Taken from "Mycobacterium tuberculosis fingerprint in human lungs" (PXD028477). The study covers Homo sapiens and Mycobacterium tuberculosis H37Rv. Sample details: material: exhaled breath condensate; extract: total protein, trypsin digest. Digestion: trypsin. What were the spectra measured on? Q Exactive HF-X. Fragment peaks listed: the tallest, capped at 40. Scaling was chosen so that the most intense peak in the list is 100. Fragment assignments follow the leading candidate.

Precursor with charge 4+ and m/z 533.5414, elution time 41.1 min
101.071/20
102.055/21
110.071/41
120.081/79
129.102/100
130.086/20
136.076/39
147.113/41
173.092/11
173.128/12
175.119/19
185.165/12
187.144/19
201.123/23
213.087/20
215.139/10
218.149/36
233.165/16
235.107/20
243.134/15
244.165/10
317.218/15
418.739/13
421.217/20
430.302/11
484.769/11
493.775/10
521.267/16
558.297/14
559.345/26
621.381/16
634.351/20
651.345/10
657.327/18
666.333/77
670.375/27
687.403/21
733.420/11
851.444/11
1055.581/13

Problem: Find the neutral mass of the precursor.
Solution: It comes to 2130.136 Da, via (m/z − 1.00728) × 4.

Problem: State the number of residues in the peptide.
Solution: Its length is 19 residues.

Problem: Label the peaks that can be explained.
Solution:
y1	147.113
y2	218.149
y3	317.218
y4	430.302
y5	559.345
y6	687.403
b9(2+)	493.775
b10(2+)	558.297
b12(2+)	666.333
y1-18	129.102
y1-17	130.086
y2-17	201.123
y6-17	670.375
b9-18(2+)	484.769
b12-18(2+)	657.327
int(AT)	173.092
int(PD)	213.087
int(EL-28)	215.139
int(EL)	243.134
imm Q	101.071
imm E	102.055
imm F	120.081

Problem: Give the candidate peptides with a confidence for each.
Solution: LRGKFPDATETDLQELVAK
Estimated confidence: 99%

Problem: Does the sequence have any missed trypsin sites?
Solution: 2 in total, after R2 and K4.

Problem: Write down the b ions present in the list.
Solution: b9, b10 and b12.

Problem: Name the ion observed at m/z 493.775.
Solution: m/z 493.775: b9(2+), the first 9 residues (LRGKFPDAT), charge 2+.